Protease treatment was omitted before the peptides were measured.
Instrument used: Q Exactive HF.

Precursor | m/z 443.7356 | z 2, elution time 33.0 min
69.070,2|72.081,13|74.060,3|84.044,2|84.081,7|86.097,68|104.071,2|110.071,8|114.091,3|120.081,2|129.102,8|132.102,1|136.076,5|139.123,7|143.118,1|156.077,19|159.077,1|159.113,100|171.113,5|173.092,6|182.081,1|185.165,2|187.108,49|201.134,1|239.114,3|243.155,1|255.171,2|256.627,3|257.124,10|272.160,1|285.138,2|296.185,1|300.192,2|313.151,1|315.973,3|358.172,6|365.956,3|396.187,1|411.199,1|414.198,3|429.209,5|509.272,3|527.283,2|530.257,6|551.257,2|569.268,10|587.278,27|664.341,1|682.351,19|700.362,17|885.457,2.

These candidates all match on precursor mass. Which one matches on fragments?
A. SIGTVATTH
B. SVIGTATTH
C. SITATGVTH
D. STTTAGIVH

SVIGTATTH (B). How many b and y ions does each candidate match? 4 for A, 9 for B, 2 for C and 1 for D.

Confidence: 99%
Identified fragments: 156.077 [y1] | 257.124 [y2] | 358.172 [y3] | 429.209 [y4] | 530.257 [y5] | 587.278 [y6] | 700.362 [y7] | 187.108 [b2] | 300.192 [b3] | 239.114 [y2-H2O] | 411.199 [y4-H2O] | 256.627 [y5-H2O^2] | 569.268 [y6-H2O] | 285.138 [y6-H2O^2] | 682.351 [y7-H2O] | 159.113 [a2] | 143.118 [int. IG-CO] | 159.077 [int. GT] | 171.113 [int. IG] | 173.092 [int. TA] | 272.160 [int. IGT] | 72.081 [V immonium] | 74.060 [T immonium] | 86.097 [L/I immonium] | 110.071 [H immonium]